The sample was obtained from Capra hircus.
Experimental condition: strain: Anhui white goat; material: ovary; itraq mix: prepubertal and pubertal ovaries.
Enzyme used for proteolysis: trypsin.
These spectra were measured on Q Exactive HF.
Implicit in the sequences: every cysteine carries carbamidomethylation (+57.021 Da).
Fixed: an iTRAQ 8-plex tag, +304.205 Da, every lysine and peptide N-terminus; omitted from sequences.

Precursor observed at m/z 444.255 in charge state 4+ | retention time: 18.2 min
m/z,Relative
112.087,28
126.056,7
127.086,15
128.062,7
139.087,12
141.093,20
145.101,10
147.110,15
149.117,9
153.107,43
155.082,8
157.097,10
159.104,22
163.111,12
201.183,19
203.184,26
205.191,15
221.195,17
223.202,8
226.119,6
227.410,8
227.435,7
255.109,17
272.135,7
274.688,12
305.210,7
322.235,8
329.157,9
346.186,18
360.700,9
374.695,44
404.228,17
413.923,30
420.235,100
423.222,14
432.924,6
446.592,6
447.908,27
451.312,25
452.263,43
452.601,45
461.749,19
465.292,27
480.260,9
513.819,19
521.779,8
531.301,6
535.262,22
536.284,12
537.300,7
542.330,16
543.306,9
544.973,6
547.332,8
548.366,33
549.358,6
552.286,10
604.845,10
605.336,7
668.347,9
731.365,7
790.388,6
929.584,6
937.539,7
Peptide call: DDRGPPQRPK - 99%
Formula: C62[13C]14H128N24[15N]2O22
Explained intensity: 52%
Cleavages seen: 7 of 9
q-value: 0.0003
Source protein: Eukaryotic translation initiation factor 4B (EIF4B, A0A452ECI7)
Location: 324-333
Observed mass: 1772.991 Da
Residues whose order the peaks leave open: P6-R8
Ions assigned: 112.087 -> R-NH3 immonium, 127.086 -> internal-GP-CO, 155.082 -> internal-GP, 226.119 -> internal-PQ, 272.135 -> internal-DR, 274.688 -> y2^2, 305.210 -> tag ion, 329.157 -> internal-DRG, 346.186 -> b3^2, 374.695 -> b4^2, 413.923 -> y8^3, 420.235 -> b1, 423.222 -> b5^2, 451.312 -> y1, 452.263 -> y9^3, 452.601 -> y9^3+i, 465.292 -> y5^2, 513.819 -> y6^2, 535.262 -> b2, 542.330 -> y7^2, 548.366 -> y2, 731.365 -> b4-NH3, 929.584 -> y5